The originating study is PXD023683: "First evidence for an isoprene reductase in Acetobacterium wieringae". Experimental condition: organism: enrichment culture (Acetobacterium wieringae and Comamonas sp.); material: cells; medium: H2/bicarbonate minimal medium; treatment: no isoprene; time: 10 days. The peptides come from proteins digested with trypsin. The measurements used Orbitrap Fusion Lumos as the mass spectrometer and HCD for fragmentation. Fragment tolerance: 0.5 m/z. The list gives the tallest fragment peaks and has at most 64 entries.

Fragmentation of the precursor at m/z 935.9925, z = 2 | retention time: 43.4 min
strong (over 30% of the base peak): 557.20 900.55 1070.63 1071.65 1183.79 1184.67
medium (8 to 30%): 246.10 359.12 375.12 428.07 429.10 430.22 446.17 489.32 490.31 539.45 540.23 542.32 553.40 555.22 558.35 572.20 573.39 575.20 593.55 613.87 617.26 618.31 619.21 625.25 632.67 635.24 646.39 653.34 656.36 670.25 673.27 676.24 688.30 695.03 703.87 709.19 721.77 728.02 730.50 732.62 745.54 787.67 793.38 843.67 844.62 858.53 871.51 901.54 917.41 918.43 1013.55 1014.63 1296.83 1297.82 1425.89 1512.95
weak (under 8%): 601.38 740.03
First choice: DDQSEIIGLGIIEIEAR, 0.99
Calculated mass: 1869.9684 Da; Precursor error: +1.1 ppm; Explained intensity: 61%
Labelled peaks:
246.10  y2
375.12  y3
617.26  y5
730.50  y6
900.55  y8
1013.55  y9
1070.63  y10
1183.79  y11
1296.83  y12
1425.89  y13
1512.95  y14
359.12  b3
446.17  b4
575.20  b5
688.30  b6
858.53  b8
428.07  b4-H2O
429.10  b4-NH3
557.20  b5-H2O
670.25  b6-H2O
558.35  b5-H2O M+1
901.54  y8 M+1
1014.63  y9 M+1
1071.65  y10 M+1
1184.67  y11 M+1
1297.82  y12 M+1